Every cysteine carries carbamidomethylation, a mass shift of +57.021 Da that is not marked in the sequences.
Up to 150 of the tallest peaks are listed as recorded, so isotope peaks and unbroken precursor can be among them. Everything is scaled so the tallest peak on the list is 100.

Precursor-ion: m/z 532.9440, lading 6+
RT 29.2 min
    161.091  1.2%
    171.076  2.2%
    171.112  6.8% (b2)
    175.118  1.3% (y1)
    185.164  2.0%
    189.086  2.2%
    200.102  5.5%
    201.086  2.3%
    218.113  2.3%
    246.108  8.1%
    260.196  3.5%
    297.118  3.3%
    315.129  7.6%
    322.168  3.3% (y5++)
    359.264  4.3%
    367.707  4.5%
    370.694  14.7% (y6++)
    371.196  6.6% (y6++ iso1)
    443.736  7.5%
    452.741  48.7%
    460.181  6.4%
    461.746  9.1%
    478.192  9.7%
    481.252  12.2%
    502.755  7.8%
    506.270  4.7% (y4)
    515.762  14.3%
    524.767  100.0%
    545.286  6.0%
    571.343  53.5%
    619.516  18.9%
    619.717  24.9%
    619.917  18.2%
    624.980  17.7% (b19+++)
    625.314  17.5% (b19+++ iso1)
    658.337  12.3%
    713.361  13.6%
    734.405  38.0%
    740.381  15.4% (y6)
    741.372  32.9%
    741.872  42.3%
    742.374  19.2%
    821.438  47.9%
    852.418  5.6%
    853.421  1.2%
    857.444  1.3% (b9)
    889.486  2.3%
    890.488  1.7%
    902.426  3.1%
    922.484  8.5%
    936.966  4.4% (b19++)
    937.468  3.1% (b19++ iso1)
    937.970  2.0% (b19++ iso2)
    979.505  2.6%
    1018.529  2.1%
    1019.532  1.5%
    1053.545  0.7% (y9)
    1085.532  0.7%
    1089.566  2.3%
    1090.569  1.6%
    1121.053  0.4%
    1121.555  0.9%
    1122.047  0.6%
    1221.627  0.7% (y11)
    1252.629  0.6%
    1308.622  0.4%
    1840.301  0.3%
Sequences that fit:
* VAGRTDTGVHATGQVAHVDVPAEALPHAYPR - 60%
Probably co-isolated: IGATYAEQFPDKVR/3 at m/z 532.28, with y7 889.49 | y8 1018.53 | y9 1089.57 | y10 1252.63

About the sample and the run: Sample source (organism): Mycolicibacterium smegmatis. Sample details: material: cells; genotype: ApeB-FLAG; treatment: anhydrotetracycline induction; dose: 10 ng/mL anhydrotetracycline; time: stationary phase (24 h); medium: Middlebrook 7H9 with 0.2% glycerol and 0.05% Tween 80; extract: anti-FLAG immunoprecipitation eluate. Digestion was done with trypsin. The spectra come from Orbitrap Fusion Lumos, and fragmentation was by HCD.